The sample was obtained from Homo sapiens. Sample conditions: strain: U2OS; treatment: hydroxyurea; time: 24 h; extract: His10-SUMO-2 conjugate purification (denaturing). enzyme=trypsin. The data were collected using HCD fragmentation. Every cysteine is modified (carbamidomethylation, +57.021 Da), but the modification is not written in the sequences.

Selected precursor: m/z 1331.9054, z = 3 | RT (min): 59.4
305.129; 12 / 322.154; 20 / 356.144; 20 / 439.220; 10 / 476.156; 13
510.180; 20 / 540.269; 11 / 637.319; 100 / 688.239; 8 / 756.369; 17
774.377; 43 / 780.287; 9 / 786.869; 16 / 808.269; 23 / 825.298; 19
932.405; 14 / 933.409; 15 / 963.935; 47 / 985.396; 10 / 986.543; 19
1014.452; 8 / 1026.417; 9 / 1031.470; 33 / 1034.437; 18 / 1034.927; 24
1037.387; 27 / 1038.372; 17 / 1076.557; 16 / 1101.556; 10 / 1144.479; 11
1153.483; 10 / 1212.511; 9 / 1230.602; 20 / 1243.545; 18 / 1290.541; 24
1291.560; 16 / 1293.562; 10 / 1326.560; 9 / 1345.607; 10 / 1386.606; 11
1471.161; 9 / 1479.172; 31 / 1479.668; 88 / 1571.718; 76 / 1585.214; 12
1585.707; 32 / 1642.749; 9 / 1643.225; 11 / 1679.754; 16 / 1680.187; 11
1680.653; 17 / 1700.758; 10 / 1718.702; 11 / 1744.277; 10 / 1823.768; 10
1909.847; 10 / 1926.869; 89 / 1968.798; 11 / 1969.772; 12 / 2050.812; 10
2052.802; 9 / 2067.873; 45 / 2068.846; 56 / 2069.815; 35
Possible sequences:
1. WYCSNNPDPQFRNCEVPEEPEDEDLVHPTYEK, probability 90%
PTMs: only the fixed ones
Chemical formula: C173H245N45O61S2
Precursor error: +1.2 ppm
Matched intensity: 63%
Protein: MORC family CW-type zinc finger protein 3 (MORC3, Q14149)
Protein's organism: Homo sapiens
Precursor neutral mass: 3992.694 Da
Order not fixed by the main ion series: W1-C3, S4-N6, P7-D8, P9-E15, P17-E18, P20-E21, L25-V26, Y30-K32
Annotated peaks: 439.220 -> y3, 540.269 -> y4, 637.319 -> y5, 774.377 -> y6, 986.543 -> y8, 1101.556 -> y9, 1230.602 -> y10, 1345.607 -> y11, 1571.718 -> y13, 1700.758 -> y14, 1926.869 -> y16, 963.935 -> y16++, 1479.172 -> y24++, 1585.214 -> y26++, 510.180 -> b3, 825.298 -> b6, 1037.387 -> b8, 1968.798 -> b15, 2067.873 -> b16, 1034.437 -> b16++, 756.369 -> y6-H2O, 1909.847 -> y16-NH3, 808.269 -> b6-NH3, 2050.812 -> b16-NH3, 1718.702 -> b28-H2O++, 322.154 -> a2, 356.144 -> int(PEE), 476.156 -> int(CSNN), 1479.668 -> y24++ isotope, 1585.707 -> y26++ isotope